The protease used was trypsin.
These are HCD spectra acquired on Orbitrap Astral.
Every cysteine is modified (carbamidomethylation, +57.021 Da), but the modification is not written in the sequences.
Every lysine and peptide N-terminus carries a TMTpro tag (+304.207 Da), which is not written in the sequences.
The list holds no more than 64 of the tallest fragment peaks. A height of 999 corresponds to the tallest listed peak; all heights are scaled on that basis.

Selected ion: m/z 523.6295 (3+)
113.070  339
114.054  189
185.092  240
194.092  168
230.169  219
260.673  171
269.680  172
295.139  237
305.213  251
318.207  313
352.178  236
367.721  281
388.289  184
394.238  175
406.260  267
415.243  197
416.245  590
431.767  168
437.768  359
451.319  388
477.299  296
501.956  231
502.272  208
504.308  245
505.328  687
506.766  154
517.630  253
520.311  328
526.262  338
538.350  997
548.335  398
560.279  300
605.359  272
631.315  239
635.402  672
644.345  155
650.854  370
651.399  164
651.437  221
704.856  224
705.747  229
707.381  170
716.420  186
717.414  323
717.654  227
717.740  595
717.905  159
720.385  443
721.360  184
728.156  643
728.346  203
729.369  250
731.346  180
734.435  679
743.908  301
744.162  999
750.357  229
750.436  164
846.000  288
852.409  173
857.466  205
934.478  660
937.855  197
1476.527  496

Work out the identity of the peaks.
{"y1": 451.319, "y2": 538.350, "y2^2": 269.680, "y3": 635.402, "y3^2": 318.207, "y4": 750.436, "b1": 406.260, "b2": 477.299, "b3": 548.335, "b4": 605.359, "b5": 720.385, "b7": 934.478, "y2-18^2": 260.673, "y5-18^2": 416.245, "y7-18^2": 502.272, "precursor-18^3": 517.630, "whole tag": 305.213}

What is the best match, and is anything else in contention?
1) TAAGDVDPSK | 99%

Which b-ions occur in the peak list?
b1, b2, b3, b4, b5 and b7.

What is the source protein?
Astrotactin-1 (ASTN1, O14525), residues 22 to 31.

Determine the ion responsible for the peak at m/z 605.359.
Identity of m/z 605.359: b4 - the first 4 residues (TAAG), charge 1+.

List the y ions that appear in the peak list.
y1, y2, y3 and y4.